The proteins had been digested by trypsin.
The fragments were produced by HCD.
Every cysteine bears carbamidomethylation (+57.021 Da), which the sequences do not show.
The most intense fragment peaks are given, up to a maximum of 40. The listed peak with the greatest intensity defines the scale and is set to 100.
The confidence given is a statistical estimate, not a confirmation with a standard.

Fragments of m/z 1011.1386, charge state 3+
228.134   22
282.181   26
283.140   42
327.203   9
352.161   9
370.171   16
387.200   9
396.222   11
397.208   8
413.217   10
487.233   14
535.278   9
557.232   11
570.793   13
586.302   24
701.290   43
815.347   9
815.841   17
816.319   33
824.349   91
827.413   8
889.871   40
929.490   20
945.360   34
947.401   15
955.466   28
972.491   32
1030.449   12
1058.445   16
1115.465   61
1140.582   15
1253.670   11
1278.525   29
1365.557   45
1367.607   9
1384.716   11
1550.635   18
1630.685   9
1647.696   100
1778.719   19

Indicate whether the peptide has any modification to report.
Affirmative: carbamylation on K7.

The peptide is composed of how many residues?
27 residues in total.

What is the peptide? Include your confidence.
1) LNVCVSK(+43.01)QPAIMPGQSYGLEDGSCSYK [99%]

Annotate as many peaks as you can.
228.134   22 b2
282.181   26 PAI internal
283.140   42 PGQ internal
327.203   9 b3
352.161   9 ?
370.171   16 PGQS internal
387.200   9 SK(+43.01)Q internal
396.222   11 ?
397.208   8 y3
413.217   10 ?
487.233   14 b4
535.278   9 b9++
557.232   11 y4
570.793   13 b10++
586.302   24 b5
701.290   43 y6
815.347   9 y15-H2O++
815.841   17 y15-NH3++
816.319   33 y7
824.349   91 y15++
827.413   8 b7-NH3
889.871   40 y16++
929.490   20 ?
945.360   34 y8
947.401   15 ?
955.466   28 b8-NH3
972.491   32 b8
1030.449   12 y19++
1058.445   16 y9
1115.465   61 y10
1140.582   15 b10
1253.670   11 b11
1278.525   29 y11
1365.557   45 y12
1367.607   9 ?
1384.716   11 b12
1550.635   18 y14
1630.685   9 ?
1647.696   100 y15
1778.719   19 y16

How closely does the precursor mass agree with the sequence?
The deviation from the calculated m/z of 1011.1368 is +1.8 ppm.

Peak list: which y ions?
y3, y4, y6, y7, y8, y9, y10, y11, y12, y14, y15, y16 and y19.

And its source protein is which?
Heterogeneous nuclear ribonucleoprotein L (HNRNPL, P14866), residues 449 to 475.

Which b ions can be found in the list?
b2, b3, b4, b5, b8, b9, b10, b11 and b12.